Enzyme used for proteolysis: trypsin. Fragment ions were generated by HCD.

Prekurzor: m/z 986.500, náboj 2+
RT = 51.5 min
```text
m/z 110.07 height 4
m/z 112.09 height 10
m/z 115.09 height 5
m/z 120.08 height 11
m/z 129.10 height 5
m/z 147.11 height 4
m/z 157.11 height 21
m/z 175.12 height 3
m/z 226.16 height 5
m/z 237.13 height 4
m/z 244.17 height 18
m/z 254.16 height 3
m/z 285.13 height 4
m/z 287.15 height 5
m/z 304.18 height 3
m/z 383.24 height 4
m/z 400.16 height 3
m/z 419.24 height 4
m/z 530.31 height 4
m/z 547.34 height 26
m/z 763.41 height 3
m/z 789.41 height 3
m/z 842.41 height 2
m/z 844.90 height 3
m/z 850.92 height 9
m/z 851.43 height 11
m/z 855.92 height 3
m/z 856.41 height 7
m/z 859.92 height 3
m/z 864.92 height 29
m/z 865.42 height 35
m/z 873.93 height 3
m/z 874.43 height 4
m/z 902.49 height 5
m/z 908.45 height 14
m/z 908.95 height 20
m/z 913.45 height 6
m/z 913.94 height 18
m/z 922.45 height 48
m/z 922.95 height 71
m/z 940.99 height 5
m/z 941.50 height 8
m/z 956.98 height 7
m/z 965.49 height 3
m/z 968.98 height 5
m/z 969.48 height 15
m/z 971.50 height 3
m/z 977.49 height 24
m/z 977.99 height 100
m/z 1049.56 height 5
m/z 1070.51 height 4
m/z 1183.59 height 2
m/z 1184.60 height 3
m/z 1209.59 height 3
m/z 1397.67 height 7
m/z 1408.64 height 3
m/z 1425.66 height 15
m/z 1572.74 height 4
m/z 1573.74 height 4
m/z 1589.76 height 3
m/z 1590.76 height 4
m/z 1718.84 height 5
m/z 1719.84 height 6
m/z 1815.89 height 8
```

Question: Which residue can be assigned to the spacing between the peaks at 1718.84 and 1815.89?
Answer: That is a gap of 97.05, so it matches proline (P) (residue mass 97.05).

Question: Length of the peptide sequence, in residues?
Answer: The peptide is 16 residues long.

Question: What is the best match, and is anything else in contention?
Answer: RPPSGFFLFC(+57.02)SEFRPK
Estimated probability: 99%
Also possible: none found

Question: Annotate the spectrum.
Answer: imm(R-NH3) (112.09), imm(F) (120.08), y1-H2O (129.10), y1 (147.11), y2-H2O (226.16), b2-NH3 (237.13), y2 (244.17), b2 (254.16), FR internal (304.18), y3-NH3 (383.24), y4-NH3 (530.31), y4 (547.34), y6 (763.41), b7 (789.41), y14-H2O^2 (850.92), y14-H2O^2+i (851.43), b14-H2O^2 (855.92), b14-NH3^2 (856.41), y14^2 (859.92), b14^2 (864.92), b14^2+i (865.42), b8 (902.49), y15^2 (908.45), y15^2+i (908.95), b15^2 (913.45), precursor-H2O^2 (977.49), precursor-NH3^2 (977.99), b9 (1049.56), y8 (1070.51), y9 (1183.59), y9+i (1184.60), b10 (1209.59), a12 (1397.67), b12-NH3 (1408.64), b12 (1425.66), b13 (1572.74), b13+i (1573.74), y14 (1718.84), y14+i (1719.84), y15 (1815.89)

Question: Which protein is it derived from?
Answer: High mobility group protein B3 (HMGB3, O15347), residues 95 to 110.

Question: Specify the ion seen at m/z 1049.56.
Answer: Ion: b9. m/z: 1049.56. Corresponds to the first 9 residues (RPPSGFFLF), charge 1+.